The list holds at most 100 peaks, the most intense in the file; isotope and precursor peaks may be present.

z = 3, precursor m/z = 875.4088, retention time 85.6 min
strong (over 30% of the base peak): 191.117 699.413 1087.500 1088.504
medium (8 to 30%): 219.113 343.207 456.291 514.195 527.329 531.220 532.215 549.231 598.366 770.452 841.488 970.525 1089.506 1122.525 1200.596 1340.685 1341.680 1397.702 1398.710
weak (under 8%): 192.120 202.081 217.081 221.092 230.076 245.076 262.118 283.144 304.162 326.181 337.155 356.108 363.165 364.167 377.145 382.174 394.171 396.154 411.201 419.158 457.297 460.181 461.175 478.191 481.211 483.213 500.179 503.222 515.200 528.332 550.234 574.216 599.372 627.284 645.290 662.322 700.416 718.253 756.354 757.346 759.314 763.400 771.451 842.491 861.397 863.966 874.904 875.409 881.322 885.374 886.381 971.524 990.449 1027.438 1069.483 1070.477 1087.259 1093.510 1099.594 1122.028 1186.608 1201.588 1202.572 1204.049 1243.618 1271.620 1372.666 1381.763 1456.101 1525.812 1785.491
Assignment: AFYGSEEDEAKGPGSEEAATAALPAR (almost certain)
Elemental formula: C112H170N30O43
Precursor mass error: +0.3 ppm
Order not fixed by the main ion series: A1-F2, S5-A10, S15-E16, P24-R26
What each peak is: {"343.207": "y3 +PAR", "456.291": "y4 +L", "527.329": "y5 +A", "598.366": "y6 +A", "699.413": "y7 +T", "770.452": "y8 +A", "841.488": "y9 +A", "970.525": "y10 +E", "1186.608": "y12 +SE", "1243.618": "y13 +G", "1340.685": "y14 +P", "1397.702": "y15 +G", "1525.812": "y16 +K", "763.400": "y16++", "1093.510": "y22++", "1122.028": "y23++ +G", "219.113": "b2 +AF", "382.174": "b3 +Y", "326.181": "y3-NH3", "662.322": "y14-NH3++", "364.167": "b3-H2O", "881.322": "b8-H2O", "191.117": "a2", "875.409": "precursor+++", "217.081": "internal-SE", "221.092": "internal-YG", "245.076": "internal-ED", "192.120": "a2 isotope", "457.297": "y4 isotope", "528.332": "y5 isotope", "599.372": "y6 isotope", "700.416": "y7 isotope", "771.451": "y8 isotope", "842.491": "y9 isotope", "971.524": "y10 isotope", "1122.525": "y23++ isotope", "1341.680": "y14 isotope", "1398.710": "y15 isotope"}

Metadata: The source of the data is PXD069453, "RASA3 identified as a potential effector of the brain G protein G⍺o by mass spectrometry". The sample was obtained from Mus musculus. Sample conditions: material: whole brain lysate immunoprecipitate; treatment: control IgG IP; extract: gel plug in-gel tryptic digest. Digestion was done with trypsin. For these measurements the instrument was Q Exactive Plus and fragmentation was done by HCD.